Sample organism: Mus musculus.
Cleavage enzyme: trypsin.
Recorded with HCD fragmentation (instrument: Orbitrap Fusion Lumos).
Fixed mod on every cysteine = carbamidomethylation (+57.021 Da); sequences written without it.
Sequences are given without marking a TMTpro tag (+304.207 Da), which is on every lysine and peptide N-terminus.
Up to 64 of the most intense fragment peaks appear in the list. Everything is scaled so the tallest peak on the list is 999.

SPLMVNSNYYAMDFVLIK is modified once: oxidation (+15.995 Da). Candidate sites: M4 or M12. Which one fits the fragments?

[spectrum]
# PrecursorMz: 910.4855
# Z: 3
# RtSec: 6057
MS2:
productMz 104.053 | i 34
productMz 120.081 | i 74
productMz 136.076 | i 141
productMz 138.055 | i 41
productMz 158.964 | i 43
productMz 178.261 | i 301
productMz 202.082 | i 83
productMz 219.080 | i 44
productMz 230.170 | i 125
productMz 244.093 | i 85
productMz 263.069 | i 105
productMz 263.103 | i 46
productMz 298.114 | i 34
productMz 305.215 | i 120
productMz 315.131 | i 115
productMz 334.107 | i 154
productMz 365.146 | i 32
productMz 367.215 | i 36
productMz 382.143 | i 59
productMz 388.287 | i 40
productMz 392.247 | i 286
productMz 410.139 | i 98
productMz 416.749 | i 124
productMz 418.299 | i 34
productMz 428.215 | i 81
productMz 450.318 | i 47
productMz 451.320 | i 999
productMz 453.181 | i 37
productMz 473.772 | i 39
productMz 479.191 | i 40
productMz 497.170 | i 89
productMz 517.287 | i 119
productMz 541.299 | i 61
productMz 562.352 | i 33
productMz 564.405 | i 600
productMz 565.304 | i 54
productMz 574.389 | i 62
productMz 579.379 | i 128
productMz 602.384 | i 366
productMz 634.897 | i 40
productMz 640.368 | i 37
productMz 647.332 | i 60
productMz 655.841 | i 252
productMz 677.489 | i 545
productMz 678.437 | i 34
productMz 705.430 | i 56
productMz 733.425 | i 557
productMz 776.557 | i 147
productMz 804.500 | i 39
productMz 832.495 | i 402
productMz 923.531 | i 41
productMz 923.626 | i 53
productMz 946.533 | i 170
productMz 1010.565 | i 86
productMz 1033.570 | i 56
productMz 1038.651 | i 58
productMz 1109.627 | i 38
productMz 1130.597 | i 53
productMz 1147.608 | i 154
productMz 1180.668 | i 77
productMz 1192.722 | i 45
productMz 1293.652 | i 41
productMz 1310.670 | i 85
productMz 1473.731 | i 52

b4 at 733.425, b5 at 832.495 and b6 at 946.533: consistent with M12, not with M4. So it is M12: SPLMVNSNYYAM[Oxidation]DFVLIK.

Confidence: 90%
Identified fragments:
* 451.32 = y1
* 564.41 = y2
* 677.49 = y3
* 776.56 = y4
* 923.63 = y5
* 1038.65 = y6
* 392.25 = b1
* 602.38 = b3
* 733.43 = b4
* 832.50 = b5
* 946.53 = b6
* 1033.57 = b7
* 1147.61 = b8
* 1310.67 = b9
* 1473.73 = b10
* 1192.72 = y8-CH4SO
* 1293.65 = b9-NH3
* 574.39 = a3
* 705.43 = a4
* 804.50 = a5
* 202.08 = int NS
* 219.08 = int AM[Oxidation]
* 263.07 = int M[Oxidation]D
* 263.10 = int DF
* 334.11 = int AM[Oxidation]D
* 365.15 = int SNY
* 382.14 = int YAM[Oxidation]
* 410.14 = int M[Oxidation]DF
* 479.19 = int NSNY
* 497.17 = int YAM[Oxidation]D
* 104.05 = immonium M
* 120.08 = immonium F
* 136.08 = immonium Y
* 305.22 = whole tag